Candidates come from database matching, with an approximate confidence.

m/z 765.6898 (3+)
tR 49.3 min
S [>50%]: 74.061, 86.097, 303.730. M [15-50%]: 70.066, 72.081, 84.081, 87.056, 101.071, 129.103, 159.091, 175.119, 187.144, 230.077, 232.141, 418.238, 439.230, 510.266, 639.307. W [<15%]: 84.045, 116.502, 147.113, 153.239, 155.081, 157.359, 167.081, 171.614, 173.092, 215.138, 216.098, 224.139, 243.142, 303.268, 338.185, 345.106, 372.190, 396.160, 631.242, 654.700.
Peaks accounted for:
175.119,y1+
338.185,y2+
439.230,y3+
510.266,y4+
639.307,y5+
224.139,b2-H2O+
101.071,a1+
74.061,imm T
84.045,imm E-H2O
86.097,imm L/I
87.056,imm N
Ranking:
  QLHMETDATTATLNEEATYR (0.90)
PTMs: none; Formula: C95H151N27O37S; Calculated mass: 2294.0485 Da; Precursor mass error: -0.4 ppm; Bond coverage: 5 of 19; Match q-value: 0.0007; From protein: Aspartokinase (FTRO_0021060, A0A3F3HD24); Protein positions: 145-164; Protein's organism: Fructobacillus tropaeoli; Measured neutral mass: 2294.048 Da

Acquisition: The sample was taken from Fructobacillus tropaeoli. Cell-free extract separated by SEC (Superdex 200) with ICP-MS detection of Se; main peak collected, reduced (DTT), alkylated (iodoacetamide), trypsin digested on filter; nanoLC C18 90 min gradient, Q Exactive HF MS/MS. The sample: strain: CRL 2034; material: cell-free extract; medium: MRSf; time: 24 h growth; extract: size-exclusion chromatography selenium peak fraction, trypsin digest. The peptides result from digestion with trypsin. Tandem mass spectra were obtained on Q Exactive HF by means of HCD fragmentation.